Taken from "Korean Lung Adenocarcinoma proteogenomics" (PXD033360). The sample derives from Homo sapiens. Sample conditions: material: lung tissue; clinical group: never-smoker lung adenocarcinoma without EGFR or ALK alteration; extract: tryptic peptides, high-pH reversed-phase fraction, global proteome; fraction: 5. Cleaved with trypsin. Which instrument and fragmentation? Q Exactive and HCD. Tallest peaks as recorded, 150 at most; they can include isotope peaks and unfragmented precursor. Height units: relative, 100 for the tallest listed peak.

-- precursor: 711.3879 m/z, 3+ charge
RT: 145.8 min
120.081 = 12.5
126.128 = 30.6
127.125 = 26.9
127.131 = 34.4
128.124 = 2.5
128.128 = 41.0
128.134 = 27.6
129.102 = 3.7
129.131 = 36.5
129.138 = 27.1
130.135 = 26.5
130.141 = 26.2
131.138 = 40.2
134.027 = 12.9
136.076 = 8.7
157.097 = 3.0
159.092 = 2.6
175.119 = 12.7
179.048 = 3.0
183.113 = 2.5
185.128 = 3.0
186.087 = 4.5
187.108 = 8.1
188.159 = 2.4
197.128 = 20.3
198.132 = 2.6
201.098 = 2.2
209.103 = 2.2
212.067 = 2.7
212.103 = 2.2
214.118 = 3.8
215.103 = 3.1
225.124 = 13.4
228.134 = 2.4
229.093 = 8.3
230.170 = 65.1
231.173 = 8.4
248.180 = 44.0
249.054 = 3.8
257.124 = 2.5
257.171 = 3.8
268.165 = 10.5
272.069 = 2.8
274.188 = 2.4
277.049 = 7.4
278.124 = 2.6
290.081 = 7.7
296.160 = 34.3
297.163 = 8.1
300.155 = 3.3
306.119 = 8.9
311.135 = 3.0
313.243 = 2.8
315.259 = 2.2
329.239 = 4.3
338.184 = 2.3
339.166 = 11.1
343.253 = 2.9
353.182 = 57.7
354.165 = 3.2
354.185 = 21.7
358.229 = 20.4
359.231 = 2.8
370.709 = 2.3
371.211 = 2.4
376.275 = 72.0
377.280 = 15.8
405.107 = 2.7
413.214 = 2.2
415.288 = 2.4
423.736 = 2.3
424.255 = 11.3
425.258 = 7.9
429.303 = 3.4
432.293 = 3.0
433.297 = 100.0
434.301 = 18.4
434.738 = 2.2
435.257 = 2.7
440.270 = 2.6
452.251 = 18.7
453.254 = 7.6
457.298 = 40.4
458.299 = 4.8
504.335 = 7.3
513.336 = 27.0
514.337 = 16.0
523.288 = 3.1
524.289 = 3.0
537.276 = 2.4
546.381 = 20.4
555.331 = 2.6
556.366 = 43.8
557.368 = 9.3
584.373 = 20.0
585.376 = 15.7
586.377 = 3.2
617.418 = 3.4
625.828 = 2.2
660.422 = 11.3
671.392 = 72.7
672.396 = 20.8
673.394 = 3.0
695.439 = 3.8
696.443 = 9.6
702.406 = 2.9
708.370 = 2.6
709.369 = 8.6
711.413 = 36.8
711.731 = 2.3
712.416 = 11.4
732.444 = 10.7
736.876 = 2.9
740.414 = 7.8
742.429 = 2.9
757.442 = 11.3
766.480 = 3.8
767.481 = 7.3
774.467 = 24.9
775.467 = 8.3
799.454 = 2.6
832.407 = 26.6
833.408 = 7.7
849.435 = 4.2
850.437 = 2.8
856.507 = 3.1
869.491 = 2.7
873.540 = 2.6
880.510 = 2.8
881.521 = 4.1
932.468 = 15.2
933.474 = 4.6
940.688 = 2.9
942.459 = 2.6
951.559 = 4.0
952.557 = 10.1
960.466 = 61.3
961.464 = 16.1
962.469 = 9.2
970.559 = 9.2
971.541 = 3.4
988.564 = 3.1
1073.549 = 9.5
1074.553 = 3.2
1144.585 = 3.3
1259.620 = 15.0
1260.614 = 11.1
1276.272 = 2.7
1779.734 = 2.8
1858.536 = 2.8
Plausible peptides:
  (+229.16)-QVVDC(+57.02)Q(+0.98)LADVNNIGK(+229.16) [confident]
Calculated mass: 2131.1349 Da
Mass error: +3.3 ppm
Intensity explained: 61%
Cleavages seen: 13 of 14
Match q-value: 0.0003
Organism: Homo sapiens
Precursor neutral mass: 2131.142 Da
Order taken from the database: C5-Q6
Fragment annotation: 126.128 is tag reporter, 127.125 is tag reporter, 127.131 is tag reporter, 128.124 is tag reporter, 128.128 is tag reporter, 128.134 is tag reporter, 129.131 is tag reporter, 129.138 is tag reporter, 130.135 is tag reporter, 130.141 is tag reporter, 131.138 is tag reporter, 185.128 is int. LA, 187.108 is int. VD-CO, 201.098 is int. NN-CO, 214.118 is int. VN, 215.103 is int. VD, 228.134 is int. NI, 229.093 is int. NN, 230.170 is whole tag, 231.173 is whole tag M+1, 290.081 is int. C(+57.02)Q(+0.98), 300.155 is int. LAD, 358.229 is b(1), 359.231 is b(1) M+1, 376.275 is y(1), 377.280 is y(1) M+1, 405.107 is int. DC(+57.02)Q(+0.98), 415.288 is y(2)-H2O, 429.303 is a(2), 433.297 is y(2), 434.301 is y(2) M+1, 440.270 is b(2)-NH3, 457.298 is b(2), 458.299 is b(2) M+1, 546.381 is y(3), 556.366 is b(3), 557.368 is b(3) M+1, 660.422 is y(4), 671.392 is b(4), 672.396 is b(4) M+1, 673.394 is b(4) M+2, 757.442 is y(5)-NH3, 774.467 is y(5), 775.467 is y(5) M+1, 856.507 is y(6)-NH3, 873.540 is y(6), 932.468 is a(6), 933.474 is a(6) M+1, 942.459 is b(6)-H2O, 960.466 is b(6), 961.464 is b(6) M+1, 962.469 is b(6) M+2, 970.559 is y(7)-H2O, 971.541 is y(7)-NH3, 988.564 is y(7), 1073.549 is b(7), 1074.553 is b(7) M+1, 1144.585 is b(8), 1259.620 is b(9), 1260.614 is b(9) M+1